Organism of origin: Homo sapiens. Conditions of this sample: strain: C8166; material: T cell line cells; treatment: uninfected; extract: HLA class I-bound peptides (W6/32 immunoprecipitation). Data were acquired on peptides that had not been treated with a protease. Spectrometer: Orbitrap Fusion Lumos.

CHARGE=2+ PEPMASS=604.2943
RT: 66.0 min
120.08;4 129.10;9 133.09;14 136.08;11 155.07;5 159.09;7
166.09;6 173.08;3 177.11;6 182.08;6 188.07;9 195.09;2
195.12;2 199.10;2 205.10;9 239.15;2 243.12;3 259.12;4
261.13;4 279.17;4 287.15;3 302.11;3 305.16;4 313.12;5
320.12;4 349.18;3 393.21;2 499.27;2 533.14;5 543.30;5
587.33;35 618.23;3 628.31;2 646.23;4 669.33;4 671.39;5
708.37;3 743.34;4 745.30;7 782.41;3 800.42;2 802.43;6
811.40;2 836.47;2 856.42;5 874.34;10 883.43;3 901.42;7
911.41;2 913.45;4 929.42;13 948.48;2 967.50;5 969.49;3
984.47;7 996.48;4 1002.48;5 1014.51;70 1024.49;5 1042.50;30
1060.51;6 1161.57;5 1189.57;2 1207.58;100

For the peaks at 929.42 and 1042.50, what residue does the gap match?
A difference of 113.08 is observed; it matches leucine or isoleucine (L/I), residue mass 113.08.

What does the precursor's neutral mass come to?
M = (m/z − 1.00728) × 2 = 1206.574 Da.

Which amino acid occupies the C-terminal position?
F = phenylalanine.

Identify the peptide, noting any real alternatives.
(-17.03)-QEMKKDWLF [99%]

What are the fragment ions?
120.08 immonium F | 159.09 immonium W | 166.09 y1 | 279.17 y2 | 628.31 b5 | 708.37 y5 | 743.34 b6 | 836.47 y6 | 901.42 a7 | 911.41 b7-18 | 929.42 b7 | 967.50 y7 | 1014.51 a8 | 1024.49 b8-18 | 1042.50 b8 | 1207.58 prec

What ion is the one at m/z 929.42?
Assignment for m/z 929.42: b7, i.e. the first 7 residues (QEMKKDW), charge 1+.

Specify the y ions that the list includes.
y1, y2, y5, y6 and y7.

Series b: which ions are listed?
b5, b6, b7 and b8.